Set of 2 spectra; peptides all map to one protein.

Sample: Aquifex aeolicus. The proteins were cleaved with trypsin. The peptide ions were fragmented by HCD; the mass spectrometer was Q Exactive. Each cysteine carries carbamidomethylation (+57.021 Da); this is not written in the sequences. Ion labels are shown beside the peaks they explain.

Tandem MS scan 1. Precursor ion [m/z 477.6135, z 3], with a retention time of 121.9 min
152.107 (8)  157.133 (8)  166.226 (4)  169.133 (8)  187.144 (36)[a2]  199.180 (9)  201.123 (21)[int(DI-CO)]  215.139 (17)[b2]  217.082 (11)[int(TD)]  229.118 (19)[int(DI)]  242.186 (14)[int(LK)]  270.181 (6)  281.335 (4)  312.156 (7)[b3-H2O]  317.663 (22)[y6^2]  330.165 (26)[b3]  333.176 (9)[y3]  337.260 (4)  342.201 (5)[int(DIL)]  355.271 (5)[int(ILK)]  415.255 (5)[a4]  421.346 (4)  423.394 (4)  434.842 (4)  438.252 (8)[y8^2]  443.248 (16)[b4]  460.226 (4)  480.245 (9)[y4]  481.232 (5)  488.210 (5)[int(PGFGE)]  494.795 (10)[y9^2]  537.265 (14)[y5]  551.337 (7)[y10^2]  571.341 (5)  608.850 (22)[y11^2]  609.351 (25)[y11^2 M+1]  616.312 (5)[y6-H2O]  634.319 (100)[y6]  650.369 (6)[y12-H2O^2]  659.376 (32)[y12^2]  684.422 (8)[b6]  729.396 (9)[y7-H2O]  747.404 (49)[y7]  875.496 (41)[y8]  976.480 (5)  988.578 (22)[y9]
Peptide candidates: {"LTDILKLPGFGEK": 0.99}

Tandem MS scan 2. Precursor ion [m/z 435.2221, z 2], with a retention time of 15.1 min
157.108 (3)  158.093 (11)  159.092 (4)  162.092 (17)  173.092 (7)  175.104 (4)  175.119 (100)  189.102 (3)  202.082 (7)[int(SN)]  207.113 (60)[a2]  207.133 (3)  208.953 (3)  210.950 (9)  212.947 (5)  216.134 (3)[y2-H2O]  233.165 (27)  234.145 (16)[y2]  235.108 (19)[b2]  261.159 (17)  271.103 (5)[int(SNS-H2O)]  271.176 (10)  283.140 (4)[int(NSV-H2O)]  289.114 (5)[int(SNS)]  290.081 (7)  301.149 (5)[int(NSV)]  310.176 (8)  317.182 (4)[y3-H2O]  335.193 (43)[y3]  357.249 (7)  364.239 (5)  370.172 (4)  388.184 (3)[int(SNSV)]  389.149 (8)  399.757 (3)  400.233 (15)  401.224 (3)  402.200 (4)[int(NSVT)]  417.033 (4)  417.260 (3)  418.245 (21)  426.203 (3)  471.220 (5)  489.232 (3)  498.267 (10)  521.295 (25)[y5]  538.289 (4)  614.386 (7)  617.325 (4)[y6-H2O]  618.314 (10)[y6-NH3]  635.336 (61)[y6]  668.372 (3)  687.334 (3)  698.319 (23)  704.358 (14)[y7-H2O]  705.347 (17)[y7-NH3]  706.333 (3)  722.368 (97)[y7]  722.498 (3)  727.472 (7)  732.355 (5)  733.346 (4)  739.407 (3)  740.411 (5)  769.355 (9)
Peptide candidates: {"FSNSVTSK": 0.99}

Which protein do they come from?
DNA ligase (ligA, O66880).

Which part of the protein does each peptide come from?
LTDILKLPGFGEK (508-520), FSNSVTSK (654-661).

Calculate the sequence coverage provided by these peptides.
The protein has 720 residues and they cover 21 of them (3%).